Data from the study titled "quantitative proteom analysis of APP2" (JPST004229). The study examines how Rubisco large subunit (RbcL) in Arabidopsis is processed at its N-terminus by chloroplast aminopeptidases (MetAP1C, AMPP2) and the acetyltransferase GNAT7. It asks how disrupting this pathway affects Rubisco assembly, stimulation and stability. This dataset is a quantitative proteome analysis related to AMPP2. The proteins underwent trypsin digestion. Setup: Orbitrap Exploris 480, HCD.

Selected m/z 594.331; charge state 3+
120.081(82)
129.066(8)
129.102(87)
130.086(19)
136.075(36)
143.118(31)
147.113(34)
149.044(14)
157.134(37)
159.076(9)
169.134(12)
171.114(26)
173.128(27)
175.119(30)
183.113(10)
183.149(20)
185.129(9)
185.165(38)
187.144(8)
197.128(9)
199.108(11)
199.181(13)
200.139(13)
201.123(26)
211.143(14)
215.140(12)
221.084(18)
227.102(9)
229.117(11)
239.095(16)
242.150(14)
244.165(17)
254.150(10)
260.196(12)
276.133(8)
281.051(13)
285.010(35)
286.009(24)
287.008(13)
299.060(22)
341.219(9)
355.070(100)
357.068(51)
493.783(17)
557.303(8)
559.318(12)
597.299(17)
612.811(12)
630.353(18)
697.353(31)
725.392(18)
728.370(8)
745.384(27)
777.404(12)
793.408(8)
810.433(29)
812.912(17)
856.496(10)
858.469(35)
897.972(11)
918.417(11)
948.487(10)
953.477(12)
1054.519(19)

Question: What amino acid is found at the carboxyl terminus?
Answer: Lysine (K)

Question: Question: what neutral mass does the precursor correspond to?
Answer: 1779.971 Da, the result of (m/z minus 1.00728) times 3.

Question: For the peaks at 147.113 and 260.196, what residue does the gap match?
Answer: Gap 113.083: leucine or isoleucine (L/I), residue mass 113.084.

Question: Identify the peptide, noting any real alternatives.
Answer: DLKPENLLLDAQGNLK
Chance of being right: 0.99
Other candidates: nothing close

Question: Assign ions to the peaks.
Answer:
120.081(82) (none)
129.066(8) (none)
129.102(87) (y1-H2O)
130.086(19) (y1-NH3)
136.075(36) (none)
143.118(31) (none)
147.113(34) (y1)
149.044(14) (none)
157.134(37) (none)
159.076(9) (none)
169.134(12) (none)
171.114(26) (none)
173.128(27) (none)
175.119(30) (none)
183.113(10) (none)
183.149(20) (none)
185.129(9) (none)
185.165(38) (none)
187.144(8) (none)
197.128(9) (none)
199.108(11) (none)
199.181(13) (none)
200.139(13) (none)
201.123(26) (a2)
211.143(14) (none)
215.140(12) (none)
221.084(18) (none)
227.102(9) (none)
229.117(11) (b2)
239.095(16) (none)
242.150(14) (none)
244.165(17) (none)
254.150(10) (none)
260.196(12) (y2)
276.133(8) (none)
281.051(13) (none)
285.010(35) (none)
286.009(24) (none)
287.008(13) (none)
299.060(22) (none)
341.219(9) (none)
355.070(100) (none)
357.068(51) (none)
493.783(17) (none)
557.303(8) (none)
559.318(12) (y5)
597.299(17) (none)
612.811(12) (none)
630.353(18) (y6)
697.353(31) (b6)
725.392(18) (none)
728.370(8) (none)
745.384(27) (y7)
777.404(12) (none)
793.408(8) (b7-NH3)
810.433(29) (b7)
812.912(17) (none)
856.496(10) (none)
858.469(35) (y8)
897.972(11) (none)
918.417(11) (none)
948.487(10) (none)
953.477(12) (none)
1054.519(19) (none)

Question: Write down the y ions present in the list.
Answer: y1, y2, y5, y6, y7 and y8.

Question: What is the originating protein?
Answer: CBL-interacting serine/threonine-protein kinase 26 (CIPK26, Q84VQ3), residues 136 to 151; it is shared, with other genes numbering 1.

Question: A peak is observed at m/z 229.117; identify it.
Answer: Ion: b2. m/z: 229.117. Corresponds to the first 2 residues (DL), charge 1+.